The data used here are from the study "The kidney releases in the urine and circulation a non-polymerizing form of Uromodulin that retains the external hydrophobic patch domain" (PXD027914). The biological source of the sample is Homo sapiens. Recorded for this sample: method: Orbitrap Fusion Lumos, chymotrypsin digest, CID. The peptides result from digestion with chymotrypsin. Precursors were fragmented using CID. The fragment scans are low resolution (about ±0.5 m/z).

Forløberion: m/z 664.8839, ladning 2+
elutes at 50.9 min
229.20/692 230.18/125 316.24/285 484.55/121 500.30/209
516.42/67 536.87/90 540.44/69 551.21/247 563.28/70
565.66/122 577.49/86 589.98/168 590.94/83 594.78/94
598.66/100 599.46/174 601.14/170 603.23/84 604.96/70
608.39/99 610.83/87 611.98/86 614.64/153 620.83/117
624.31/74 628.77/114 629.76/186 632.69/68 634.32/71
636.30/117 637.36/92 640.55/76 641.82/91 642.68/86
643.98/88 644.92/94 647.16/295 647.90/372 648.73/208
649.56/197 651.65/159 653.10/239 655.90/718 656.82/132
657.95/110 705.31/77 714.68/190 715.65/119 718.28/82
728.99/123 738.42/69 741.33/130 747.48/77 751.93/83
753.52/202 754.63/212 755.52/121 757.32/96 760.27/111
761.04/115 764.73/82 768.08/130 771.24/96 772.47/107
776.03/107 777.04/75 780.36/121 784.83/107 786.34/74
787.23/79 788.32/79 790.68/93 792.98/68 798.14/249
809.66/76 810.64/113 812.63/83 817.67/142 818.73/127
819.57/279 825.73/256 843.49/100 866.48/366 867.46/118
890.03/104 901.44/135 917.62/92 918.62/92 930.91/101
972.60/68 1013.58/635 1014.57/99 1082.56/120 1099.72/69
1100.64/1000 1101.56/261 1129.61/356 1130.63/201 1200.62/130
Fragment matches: 1100.64 (b10) | 655.90 (precursor-H2O++) | 229.20 (y2) | 1013.58 (b9) | 866.48 (b8) | 1129.61 (y10) | 316.24 (y3) | 1101.56 (b10 isotope) | 753.52 (b7) | 1130.63 (y10 isotope) | 1200.62 (y11) | 867.46 (b8 isotope) | 772.47 (y7-NH3) | 917.62 (y8) | 540.44 (b5)
Possible identities:
1) KAPDKNVIFSPL (99%)
Explained intensity: 33%
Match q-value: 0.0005
Taxon: Homo sapiens
Order not fixed by the main ion series: P3-D4, N6-V7, P11-L12